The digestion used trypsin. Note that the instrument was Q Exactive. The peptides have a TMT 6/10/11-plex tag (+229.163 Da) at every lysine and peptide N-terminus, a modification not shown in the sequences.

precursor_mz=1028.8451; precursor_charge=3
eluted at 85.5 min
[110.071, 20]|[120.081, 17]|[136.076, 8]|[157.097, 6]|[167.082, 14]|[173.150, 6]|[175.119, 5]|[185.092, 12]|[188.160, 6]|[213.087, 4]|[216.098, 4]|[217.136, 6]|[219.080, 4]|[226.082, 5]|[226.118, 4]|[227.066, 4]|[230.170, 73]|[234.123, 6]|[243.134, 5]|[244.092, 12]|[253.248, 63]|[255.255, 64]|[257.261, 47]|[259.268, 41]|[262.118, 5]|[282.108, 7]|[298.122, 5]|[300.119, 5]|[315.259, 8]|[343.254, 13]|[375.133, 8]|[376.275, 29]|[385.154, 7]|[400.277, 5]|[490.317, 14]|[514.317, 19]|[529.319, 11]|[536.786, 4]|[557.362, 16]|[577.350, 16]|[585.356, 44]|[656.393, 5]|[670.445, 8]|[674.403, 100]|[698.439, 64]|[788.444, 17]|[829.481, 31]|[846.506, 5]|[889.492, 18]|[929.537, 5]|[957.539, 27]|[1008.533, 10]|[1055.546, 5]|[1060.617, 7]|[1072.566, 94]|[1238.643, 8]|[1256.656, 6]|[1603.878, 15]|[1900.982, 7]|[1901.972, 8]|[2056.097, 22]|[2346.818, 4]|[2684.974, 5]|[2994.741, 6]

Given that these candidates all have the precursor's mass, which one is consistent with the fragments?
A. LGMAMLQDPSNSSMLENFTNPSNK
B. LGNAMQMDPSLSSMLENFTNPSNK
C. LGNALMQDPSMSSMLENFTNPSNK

C, which is LGNALMQDPSMSSMLENFTNPSNK. Totals of matched b and y ions: 8 for A, 10 for B and 15 for C.

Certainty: 0.99
Ion assignments:
m/z 120.08: immonium F
m/z 157.10: PS-CO internal
m/z 167.08: PS-H2O internal
m/z 185.09: PS internal
m/z 213.09: DP internal
m/z 216.10: TN internal
m/z 219.08: SM internal
m/z 230.17: whole tag
m/z 234.12: NF-CO internal
m/z 243.13: LE internal
m/z 244.09: QD internal
m/z 262.12: NF internal
m/z 282.11: DPS-H2O internal
m/z 300.12: DPS internal
m/z 315.26: a1
m/z 343.25: b1
m/z 375.13: MQD internal
m/z 376.28: y1
m/z 400.28: b2
m/z 490.32: y2
m/z 514.32: b3
m/z 557.36: a4
m/z 577.35: y3
m/z 585.36: b4
m/z 656.39: y4-H2O
m/z 670.45: a5
m/z 674.40: y4
m/z 698.44: b5
m/z 788.44: y5
m/z 829.48: b6
m/z 889.49: y6
m/z 929.54: a7
m/z 957.54: b7
m/z 1055.55: b8-NH3
m/z 1072.57: b8
m/z 1238.64: b10-H2O
m/z 1256.66: b10